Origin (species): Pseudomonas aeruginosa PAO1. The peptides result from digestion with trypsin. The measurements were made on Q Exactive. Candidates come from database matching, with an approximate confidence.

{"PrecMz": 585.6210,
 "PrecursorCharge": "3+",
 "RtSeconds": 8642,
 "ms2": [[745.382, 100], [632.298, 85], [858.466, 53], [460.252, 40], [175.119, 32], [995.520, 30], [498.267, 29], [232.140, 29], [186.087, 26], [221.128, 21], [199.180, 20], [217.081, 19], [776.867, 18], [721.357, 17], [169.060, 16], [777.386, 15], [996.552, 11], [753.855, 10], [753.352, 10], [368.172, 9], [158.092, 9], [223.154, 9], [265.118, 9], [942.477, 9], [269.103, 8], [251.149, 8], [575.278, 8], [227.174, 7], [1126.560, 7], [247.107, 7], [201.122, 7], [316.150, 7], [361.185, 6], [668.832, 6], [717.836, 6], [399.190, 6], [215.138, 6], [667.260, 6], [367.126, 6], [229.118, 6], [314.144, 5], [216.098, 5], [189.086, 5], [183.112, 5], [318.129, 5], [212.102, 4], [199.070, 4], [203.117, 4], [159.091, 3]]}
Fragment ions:
175.119	y1 +R
232.140	y2 +G
361.185	y3 +E
460.252	y4 +V
575.278	y5 +D
632.298	y6 +G
745.382	y7 +I
858.466	y8 +I
995.520	y9 +H
498.267	y9 2+
1126.560	y10 +M
721.357	y13 2+ +SEV
186.087	b2 +AN
314.144	b3 +Q
668.832	y12-H2O 2+
776.867	y14-NH3 2+
169.060	b2-NH3
753.352	b14-H2O 2+
158.092	a2
189.086	internal SE-CO
199.070	internal SE-H2O
199.180	internal II-CO
201.122	internal EV-CO
216.098	internal QS
217.081	internal SE
223.154	internal HI-CO
227.174	internal II
229.118	internal EV
251.149	internal HI
316.150	internal SEV
368.172	internal VMH
753.855	b14-H2O 2+ 13C
Ranked matches:
  ANQSEVMHIIGDVEGR	99%
Mods: none; Precursor error: -0.3 ppm; Intensity explained: 83%; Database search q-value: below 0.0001; Taxon: Pseudomonas aeruginosa; Observed mass: 1753.841 Da; Order taken from the database: A1-N2, S4-V6